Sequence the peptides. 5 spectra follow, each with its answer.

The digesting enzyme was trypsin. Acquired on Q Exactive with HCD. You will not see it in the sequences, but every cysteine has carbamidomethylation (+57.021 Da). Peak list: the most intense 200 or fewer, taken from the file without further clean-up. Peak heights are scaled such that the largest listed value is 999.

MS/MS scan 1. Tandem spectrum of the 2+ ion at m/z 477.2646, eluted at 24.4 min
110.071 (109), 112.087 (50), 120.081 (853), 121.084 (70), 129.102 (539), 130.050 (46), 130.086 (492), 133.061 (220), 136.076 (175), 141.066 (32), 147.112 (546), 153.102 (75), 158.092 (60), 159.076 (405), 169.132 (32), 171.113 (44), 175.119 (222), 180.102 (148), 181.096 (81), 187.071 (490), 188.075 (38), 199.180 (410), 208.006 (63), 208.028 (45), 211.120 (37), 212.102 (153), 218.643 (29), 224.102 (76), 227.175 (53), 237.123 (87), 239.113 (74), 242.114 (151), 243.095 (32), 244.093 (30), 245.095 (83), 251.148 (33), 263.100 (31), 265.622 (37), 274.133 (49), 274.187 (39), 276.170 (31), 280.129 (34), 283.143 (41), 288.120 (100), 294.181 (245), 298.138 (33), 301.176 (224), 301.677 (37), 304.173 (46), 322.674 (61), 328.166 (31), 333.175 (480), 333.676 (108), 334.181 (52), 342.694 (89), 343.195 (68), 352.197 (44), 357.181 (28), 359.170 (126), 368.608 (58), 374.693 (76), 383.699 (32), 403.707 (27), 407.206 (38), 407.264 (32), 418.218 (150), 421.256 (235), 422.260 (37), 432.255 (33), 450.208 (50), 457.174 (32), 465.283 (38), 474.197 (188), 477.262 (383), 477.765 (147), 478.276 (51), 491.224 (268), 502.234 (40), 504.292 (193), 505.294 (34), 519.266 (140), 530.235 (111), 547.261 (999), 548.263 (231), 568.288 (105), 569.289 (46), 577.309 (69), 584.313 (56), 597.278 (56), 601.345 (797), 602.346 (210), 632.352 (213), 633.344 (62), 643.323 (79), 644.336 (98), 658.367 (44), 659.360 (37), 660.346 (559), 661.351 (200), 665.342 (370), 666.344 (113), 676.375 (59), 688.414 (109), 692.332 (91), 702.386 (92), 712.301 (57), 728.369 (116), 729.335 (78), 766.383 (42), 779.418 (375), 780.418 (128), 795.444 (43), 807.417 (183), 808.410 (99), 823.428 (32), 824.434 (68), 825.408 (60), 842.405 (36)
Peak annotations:
- 147.11: y1
- 294.18: y2
- 407.26: y3
- 304.17: b2
- 418.22: b3
- 547.26: b4
- 274.13: b4^2
- 660.35: b5
- 807.42: b6
- 129.10: y1-H2O
- 130.09: y1-NH3
- 276.17: y2-H2O
- 779.42: y6-H2O
- 530.24: b4-NH3
- 265.62: b4-NH3^2
- 643.32: b5-NH3
- 519.27: a4
- 632.35: a5
- 477.26: prec^2
- 112.09: Imm-R-NH3
- 120.08: Imm-F
- 121.08: Imm-F isotope
- 477.77: prec^2 isotope
- 548.26: b4 isotope
- 661.35: b5 isotope
- 780.42: y6-H2O isotope
ID: RFNELFK (confidence 0.98)
Precursor error: +1.7 ppm
Order not fixed by the main ion series: R1-F2

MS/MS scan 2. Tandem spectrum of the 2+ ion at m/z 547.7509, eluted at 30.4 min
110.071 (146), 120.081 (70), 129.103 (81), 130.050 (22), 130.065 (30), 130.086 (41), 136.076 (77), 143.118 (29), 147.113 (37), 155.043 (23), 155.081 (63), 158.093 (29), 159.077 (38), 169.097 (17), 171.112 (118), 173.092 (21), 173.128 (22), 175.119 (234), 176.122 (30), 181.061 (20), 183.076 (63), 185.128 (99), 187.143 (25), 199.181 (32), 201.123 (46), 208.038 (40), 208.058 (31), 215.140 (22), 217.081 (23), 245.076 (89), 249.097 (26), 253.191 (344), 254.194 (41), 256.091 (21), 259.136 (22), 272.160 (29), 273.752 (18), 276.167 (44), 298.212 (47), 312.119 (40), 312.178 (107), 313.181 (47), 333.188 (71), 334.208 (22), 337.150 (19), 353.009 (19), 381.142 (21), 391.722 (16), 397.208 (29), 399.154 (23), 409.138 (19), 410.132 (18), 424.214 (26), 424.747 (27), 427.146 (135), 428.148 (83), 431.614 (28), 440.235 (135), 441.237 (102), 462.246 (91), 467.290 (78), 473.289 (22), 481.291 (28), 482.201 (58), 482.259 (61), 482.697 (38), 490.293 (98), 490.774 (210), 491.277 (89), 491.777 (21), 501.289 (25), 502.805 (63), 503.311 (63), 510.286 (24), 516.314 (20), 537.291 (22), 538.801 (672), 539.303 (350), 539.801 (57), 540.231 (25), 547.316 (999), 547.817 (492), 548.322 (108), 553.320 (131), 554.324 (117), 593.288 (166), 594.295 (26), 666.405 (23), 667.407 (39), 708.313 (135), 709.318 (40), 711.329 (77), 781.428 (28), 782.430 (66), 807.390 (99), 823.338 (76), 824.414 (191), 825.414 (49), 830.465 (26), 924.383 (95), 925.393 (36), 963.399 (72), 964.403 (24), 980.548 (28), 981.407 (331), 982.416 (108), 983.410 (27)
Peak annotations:
- 175.12: y1
- 276.17: y2
- 462.25: y3
- 593.29: y4
- 708.31: y5
- 823.34: y6
- 924.38: y7
- 981.41: y8
- 171.11: b2
- 272.16: b3
- 158.09: y1-NH3
- 259.14: y2-NH3
- 963.40: y8-H2O
- 482.20: y8-H2O^2
- 143.12: a2
- 176.12: y1 isotope
- 594.30: y4 isotope
- 709.32: y5 isotope
- 925.39: y7 isotope
- 964.40: y8-H2O isotope
- 982.42: y8 isotope
ID: IGTDDMWTR (confidence 0.99)
Precursor error: +0.9 ppm
Order not fixed by the main ion series: none

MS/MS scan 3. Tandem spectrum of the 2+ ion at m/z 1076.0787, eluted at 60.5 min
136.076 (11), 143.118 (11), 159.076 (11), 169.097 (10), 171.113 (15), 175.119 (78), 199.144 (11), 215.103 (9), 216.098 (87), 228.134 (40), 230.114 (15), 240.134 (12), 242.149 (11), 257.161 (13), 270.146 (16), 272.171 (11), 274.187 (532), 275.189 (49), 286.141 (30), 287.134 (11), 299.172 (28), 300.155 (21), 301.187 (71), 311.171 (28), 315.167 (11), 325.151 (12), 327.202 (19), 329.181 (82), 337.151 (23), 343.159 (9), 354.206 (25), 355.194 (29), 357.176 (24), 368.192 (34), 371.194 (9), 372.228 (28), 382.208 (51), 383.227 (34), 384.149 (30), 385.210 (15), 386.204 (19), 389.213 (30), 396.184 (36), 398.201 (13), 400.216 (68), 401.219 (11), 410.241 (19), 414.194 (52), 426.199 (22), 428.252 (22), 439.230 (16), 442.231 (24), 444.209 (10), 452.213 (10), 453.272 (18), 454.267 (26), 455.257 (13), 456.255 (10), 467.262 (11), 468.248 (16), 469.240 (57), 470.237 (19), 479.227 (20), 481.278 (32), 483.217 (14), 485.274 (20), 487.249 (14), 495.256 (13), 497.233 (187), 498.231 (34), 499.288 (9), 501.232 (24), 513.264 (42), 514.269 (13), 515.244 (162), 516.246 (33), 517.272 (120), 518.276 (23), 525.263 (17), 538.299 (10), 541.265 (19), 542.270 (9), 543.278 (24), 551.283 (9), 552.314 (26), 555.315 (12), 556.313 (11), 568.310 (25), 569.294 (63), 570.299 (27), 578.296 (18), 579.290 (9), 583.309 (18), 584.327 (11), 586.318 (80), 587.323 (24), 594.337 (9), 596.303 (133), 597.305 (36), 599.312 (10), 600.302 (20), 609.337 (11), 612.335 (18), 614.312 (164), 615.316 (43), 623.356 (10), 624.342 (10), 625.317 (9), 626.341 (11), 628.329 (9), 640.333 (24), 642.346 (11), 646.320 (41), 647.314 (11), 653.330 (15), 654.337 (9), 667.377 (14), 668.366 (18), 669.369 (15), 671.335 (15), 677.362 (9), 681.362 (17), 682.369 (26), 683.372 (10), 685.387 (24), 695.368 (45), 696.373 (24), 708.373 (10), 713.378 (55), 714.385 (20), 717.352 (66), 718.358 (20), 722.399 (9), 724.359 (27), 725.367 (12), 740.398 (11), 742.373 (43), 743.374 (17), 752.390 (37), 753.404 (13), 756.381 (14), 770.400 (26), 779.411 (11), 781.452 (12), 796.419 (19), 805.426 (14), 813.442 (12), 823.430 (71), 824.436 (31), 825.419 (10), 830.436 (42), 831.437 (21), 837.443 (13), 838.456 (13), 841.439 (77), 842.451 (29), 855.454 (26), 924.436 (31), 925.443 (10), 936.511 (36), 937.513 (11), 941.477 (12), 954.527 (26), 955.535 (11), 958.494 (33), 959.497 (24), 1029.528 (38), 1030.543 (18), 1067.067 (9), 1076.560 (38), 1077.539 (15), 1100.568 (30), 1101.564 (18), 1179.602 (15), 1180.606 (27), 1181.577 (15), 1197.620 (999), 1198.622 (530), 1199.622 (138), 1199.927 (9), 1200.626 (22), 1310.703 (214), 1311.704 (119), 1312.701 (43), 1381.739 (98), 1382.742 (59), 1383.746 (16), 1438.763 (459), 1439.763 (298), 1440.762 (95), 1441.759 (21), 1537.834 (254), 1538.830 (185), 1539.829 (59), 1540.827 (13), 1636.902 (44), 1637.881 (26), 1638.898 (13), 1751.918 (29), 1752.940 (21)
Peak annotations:
- 175.12: y1
- 274.19: y2
- 389.21: y3
- 517.27: y5
- 646.32: y6
- 717.35: y7
- 830.44: y8
- 958.49: y9
- 1029.53: y10
- 1100.57: y11
- 1197.62: y12
- 599.31: y12^2
- 1310.70: y13
- 1381.74: y14
- 1438.76: y15
- 1537.83: y16
- 1636.90: y17
- 1751.92: y18
- 159.08: b2
- 216.10: b3
- 329.18: b4
- 400.22: b5
- 515.24: b6
- 614.31: b7
- 713.38: b8
- 770.40: b9
- 841.44: b10
- 954.53: b11
- 257.16: y2-NH3
- 1179.60: y12-H2O
- 682.37: y14-H2O^2
- 311.17: b4-H2O
- 382.21: b5-H2O
- 497.23: b6-H2O
- 596.30: b7-H2O
- 695.37: b8-H2O
- 752.39: b9-H2O
- 823.43: b10-H2O
- 936.51: b11-H2O
- 301.19: a4
- 487.25: a6
- 586.32: a7
- 685.39: a8
- 813.44: a10
- 1067.07: prec-H2O^2
- 143.12: internal GL-CO
- 169.10: internal PA
- 171.11: internal GL
- 199.14: internal VV
- 215.10: internal DV
- 228.13: internal GGL
- 240.13: internal PAA
- 242.15: internal QI
- 286.14: internal ADV
- 299.17: internal GGLA
- 300.16: internal LAD
- 327.20: internal VVGA
- 343.16: internal GADV
- 357.18: internal GLAD
- 368.19: internal PAAQ
- 371.19: internal DVVG
- 385.21: internal ADVV
- 442.23: internal QIAE
- 481.28: internal PAAQI
- 552.31: internal PAAQIA
- 275.19: y2 isotope
- 401.22: b5 isotope
- 516.25: b6 isotope
- 518.28: y5 isotope
- 587.32: a7 isotope
- 597.31: b7-H2O isotope
- 615.32: b7 isotope
- 696.37: b8-H2O isotope
- 714.39: b8 isotope
- 718.36: y7 isotope
- 824.44: b10-H2O isotope
- 831.44: y8 isotope
- 937.51: b11-H2O isotope
- 955.54: b11 isotope
- 959.50: y9 isotope
- 1101.56: y11 isotope
- 1198.62: y12 isotope
- 1199.62: y12 2nd isotope
- 1200.63: y12 3rd isotope
- 1311.70: y13 isotope
- 1312.70: y13 2nd isotope
- 1382.74: y14 isotope
- 1383.75: y14 2nd isotope
- 1439.76: y15 isotope
- 1440.76: y15 2nd isotope
- 1441.76: y15 3rd isotope
- 1538.83: y16 isotope
- 1539.83: y16 2nd isotope
- 1540.83: y16 3rd isotope
ID: TGGLADVVGALPAAQIAEGADVR (confidence 0.99)
Precursor error: +4.5 ppm
Order not fixed by the main ion series: T1-G2, G19-A20

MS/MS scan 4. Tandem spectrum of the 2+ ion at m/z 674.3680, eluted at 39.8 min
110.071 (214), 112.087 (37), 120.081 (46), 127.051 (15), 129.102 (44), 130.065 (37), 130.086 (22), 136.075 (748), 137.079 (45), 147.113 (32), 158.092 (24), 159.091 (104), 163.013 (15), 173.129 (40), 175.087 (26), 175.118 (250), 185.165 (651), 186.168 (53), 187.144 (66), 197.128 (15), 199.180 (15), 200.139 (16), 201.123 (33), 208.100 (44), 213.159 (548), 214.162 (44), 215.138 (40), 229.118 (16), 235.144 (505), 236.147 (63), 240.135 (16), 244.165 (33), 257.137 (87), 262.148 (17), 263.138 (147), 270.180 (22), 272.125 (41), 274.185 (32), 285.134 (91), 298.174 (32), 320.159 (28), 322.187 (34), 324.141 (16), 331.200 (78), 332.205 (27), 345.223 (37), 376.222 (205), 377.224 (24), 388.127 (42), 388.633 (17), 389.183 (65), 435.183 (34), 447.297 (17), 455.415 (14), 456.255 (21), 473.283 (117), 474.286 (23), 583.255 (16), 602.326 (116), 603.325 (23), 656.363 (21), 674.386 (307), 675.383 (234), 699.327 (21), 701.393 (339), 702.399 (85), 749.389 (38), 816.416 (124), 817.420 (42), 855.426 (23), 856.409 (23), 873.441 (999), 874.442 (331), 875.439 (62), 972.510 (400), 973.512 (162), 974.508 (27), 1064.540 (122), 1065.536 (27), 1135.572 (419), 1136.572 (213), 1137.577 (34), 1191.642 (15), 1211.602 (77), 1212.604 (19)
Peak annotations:
- 175.12: y1
- 274.19: y2
- 345.22: y3
- 473.28: y4
- 602.33: y5
- 701.39: y6
- 816.42: y7
- 873.44: y8
- 972.51: y9
- 1135.57: y10
- 213.16: b2
- 376.22: b3
- 158.09: y1-NH3
- 456.26: y4-NH3
- 855.43: y8-H2O
- 856.41: y8-NH3
- 185.17: a2
- 201.12: internal VE-CO
- 229.12: internal VE
- 235.14: internal VY-CO
- 263.14: internal VY
- 272.13: internal VGD
- 320.16: internal YVG
- 435.18: internal YVGD
- 112.09: Imm-R-NH3
- 136.08: Imm-Y
- 137.08: Imm-Y isotope
- 186.17: a2 isotope
- 214.16: b2 isotope
- 236.15: internal VY-CO isotope
- 377.22: b3 isotope
- 474.29: y4 isotope
- 603.33: y5 isotope
- 702.40: y6 isotope
- 817.42: y7 isotope
- 874.44: y8 isotope
- 875.44: y8 2nd isotope
- 973.51: y9 isotope
- 974.51: y9 2nd isotope
- 1136.57: y10 isotope
- 1137.58: y10 2nd isotope
ID: LVYVGDVEQAVR (confidence 0.99)
Precursor error: +1.5 ppm
Order not fixed by the main ion series: L1-V2

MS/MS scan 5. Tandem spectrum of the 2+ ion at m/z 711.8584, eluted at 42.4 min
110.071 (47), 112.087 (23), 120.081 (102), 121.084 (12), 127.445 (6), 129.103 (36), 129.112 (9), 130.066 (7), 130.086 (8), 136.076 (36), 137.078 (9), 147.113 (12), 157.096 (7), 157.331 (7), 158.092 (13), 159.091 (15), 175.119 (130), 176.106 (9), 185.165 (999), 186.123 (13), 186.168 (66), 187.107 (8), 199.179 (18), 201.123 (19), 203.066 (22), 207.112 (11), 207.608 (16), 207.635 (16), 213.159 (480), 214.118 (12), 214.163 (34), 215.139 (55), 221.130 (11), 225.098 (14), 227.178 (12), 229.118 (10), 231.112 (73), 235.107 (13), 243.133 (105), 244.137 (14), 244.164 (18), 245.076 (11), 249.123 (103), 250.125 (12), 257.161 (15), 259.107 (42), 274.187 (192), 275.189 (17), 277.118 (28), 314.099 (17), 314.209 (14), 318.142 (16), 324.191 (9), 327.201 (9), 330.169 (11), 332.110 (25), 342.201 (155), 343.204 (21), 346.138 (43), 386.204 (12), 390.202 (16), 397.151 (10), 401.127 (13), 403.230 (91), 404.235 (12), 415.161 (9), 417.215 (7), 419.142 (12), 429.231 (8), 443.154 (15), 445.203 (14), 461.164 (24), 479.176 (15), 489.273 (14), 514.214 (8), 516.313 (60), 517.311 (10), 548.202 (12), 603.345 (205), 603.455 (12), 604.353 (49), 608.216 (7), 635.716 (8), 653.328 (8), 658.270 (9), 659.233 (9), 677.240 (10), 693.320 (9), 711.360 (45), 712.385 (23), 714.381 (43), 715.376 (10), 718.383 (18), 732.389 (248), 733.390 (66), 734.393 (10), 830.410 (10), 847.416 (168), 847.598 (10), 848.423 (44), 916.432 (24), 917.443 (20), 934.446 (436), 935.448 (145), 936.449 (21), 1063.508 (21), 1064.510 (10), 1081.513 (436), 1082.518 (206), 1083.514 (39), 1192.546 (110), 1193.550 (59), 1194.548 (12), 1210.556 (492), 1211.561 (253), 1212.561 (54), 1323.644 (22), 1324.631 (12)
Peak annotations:
- 175.12: y1
- 274.19: y2
- 403.23: y3
- 516.31: y4
- 603.35: y5
- 732.39: y6
- 847.42: y7
- 934.45: y8
- 1081.51: y9
- 1210.56: y10
- 1323.64: y11
- 213.16: b2
- 342.20: b3
- 489.27: b4
- 158.09: y1-NH3
- 257.16: y2-NH3
- 386.20: y3-NH3
- 714.38: y6-H2O
- 916.43: y8-H2O
- 1063.51: y9-H2O
- 1192.55: y10-H2O
- 324.19: b3-H2O
- 185.17: a2
- 314.21: a3
- 201.12: internal SI
- 203.07: internal SD
- 207.11: internal FS-CO
- 215.14: internal IE-CO
- 229.12: internal EV
- 235.11: internal FS
- 243.13: internal IE
- 245.08: internal DE
- 249.12: internal EF-CO
- 259.11: internal EF-H2O
- 277.12: internal EF
- 314.10: internal SDE-H2O
- 332.11: internal SDE
- 390.20: internal IEF
- 419.14: internal SDES
- 429.23: internal SIEV
- 479.18: internal EFSD
- 112.09: Imm-R-NH3
- 120.08: Imm-F
- 129.11: Imm-R
- 121.08: Imm-F isotope
- 186.17: a2 isotope
- 214.16: b2 isotope
- 244.14: internal IE isotope
- 250.13: internal EF-CO isotope
- 275.19: y2 isotope
- 343.20: b3 isotope
- 404.24: y3 isotope
- 604.35: y5 isotope
- 733.39: y6 isotope
- 734.39: y6 2nd isotope
- 848.42: y7 isotope
- 917.44: y8-H2O isotope
- 935.45: y8 isotope
- 936.45: y8 2nd isotope
- 1064.51: y9-H2O isotope
- 1082.52: y9 isotope
- 1083.51: y9 2nd isotope
- 1193.55: y10-H2O isotope
- 1194.55: y10-H2O 2nd isotope
- 1211.56: y10 isotope
- 1212.56: y10 2nd isotope
ID: VIEFSDESIEVR (confidence 0.99)
Precursor error: -1.1 ppm
Order not fixed by the main ion series: none